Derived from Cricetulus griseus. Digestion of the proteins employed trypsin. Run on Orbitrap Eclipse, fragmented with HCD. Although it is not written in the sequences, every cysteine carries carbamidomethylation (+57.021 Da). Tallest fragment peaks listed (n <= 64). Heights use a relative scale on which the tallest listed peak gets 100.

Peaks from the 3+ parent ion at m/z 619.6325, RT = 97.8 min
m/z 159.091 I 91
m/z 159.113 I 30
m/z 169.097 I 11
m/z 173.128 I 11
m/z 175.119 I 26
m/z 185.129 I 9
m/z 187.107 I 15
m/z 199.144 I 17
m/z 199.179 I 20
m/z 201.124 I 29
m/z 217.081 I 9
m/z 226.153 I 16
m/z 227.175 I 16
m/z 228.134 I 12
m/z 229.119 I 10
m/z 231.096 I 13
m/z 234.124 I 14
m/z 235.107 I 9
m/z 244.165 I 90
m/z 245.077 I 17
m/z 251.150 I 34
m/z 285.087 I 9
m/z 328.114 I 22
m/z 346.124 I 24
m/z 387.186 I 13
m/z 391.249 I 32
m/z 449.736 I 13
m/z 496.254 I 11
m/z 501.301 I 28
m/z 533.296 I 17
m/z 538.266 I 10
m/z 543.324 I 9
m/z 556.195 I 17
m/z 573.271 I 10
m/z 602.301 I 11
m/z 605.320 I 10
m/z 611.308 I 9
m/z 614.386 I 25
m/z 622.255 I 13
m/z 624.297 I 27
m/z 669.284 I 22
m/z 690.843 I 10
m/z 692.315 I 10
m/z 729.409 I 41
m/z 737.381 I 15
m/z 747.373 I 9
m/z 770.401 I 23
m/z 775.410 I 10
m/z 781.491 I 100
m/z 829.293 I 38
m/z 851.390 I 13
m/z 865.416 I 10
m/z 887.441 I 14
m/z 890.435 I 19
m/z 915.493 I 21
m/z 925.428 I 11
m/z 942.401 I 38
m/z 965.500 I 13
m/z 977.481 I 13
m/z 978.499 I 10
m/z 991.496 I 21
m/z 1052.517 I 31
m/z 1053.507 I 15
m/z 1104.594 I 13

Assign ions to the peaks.
244.165: y2 +PK
501.301: y5 +SAV
614.386: y6 +I
729.409: y7 +D
915.493: y8 +W
770.401: y13++
556.195: b5
669.284: b6 +I
942.401: b8 +CL
622.255: b10++ +WD
226.153: y2-H2O
449.736: y8-NH3++
387.186: DISA internal
159.091: Imm-W

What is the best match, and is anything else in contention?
{"SDDHTICLWDISAVPK": 0.99}